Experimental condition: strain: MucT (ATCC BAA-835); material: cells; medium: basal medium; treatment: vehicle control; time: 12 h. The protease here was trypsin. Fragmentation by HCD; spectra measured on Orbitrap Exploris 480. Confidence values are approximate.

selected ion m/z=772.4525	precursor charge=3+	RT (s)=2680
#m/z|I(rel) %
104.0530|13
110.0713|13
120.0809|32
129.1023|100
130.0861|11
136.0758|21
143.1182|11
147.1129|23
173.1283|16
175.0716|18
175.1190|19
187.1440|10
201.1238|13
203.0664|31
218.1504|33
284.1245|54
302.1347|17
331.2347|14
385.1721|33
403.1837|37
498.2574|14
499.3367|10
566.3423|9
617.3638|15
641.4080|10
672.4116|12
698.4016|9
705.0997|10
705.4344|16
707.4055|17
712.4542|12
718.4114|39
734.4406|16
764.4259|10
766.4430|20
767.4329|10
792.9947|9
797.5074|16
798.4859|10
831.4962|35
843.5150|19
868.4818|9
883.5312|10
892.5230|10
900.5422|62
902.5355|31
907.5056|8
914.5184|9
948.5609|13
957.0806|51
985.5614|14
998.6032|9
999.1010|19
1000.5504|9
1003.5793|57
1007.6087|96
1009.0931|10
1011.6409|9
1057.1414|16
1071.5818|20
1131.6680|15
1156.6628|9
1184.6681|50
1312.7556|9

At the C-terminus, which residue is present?
That is lysine (K).

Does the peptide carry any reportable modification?
Negative.

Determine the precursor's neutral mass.
M = (m/z − 1.00728) × 3 = 2314.336 Da.

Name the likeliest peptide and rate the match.
DSVTLNTLRALKTALTNTAIAK - very strong, 99%

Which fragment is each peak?
* 147.1129 = y1
* 218.1504 = y2
* 331.2347 = y3
* 617.3638 = y6
* 718.4114 = y7
* 831.4962 = y8
* 902.5355 = y9
* 1003.5793 = y10
* 1131.6680 = y11
* 566.3423 = y11²⁺
* 792.9947 = y15²⁺
* 843.5150 = y16²⁺
* 900.5422 = y17²⁺
* 957.0806 = y18²⁺
* 1007.6087 = y19²⁺
* 1057.1414 = y20²⁺
* 705.0997 = y20³⁺
* 203.0664 = b2
* 302.1347 = b3
* 403.1837 = b4
* 1000.5504 = b9
* 1071.5818 = b10
* 1184.6681 = b11
* 1312.7556 = b12
* 707.4055 = b13²⁺
* 129.1023 = y1-H2O
* 130.0861 = y1-NH3
* 201.1238 = y2-NH3
* 985.5614 = y10-H2O
* 948.5609 = y18-NH3²⁺
* 998.6032 = y19-H2O²⁺
* 999.1010 = y19-NH3²⁺
* 284.1245 = b3-H2O
* 385.1721 = b4-H2O
* 498.2574 = b5-H2O
* 698.4016 = b13-H2O²⁺
* 175.0716 = a2
* 766.4430 = parent-H2O³⁺
* 705.4344 = y20³⁺ isotope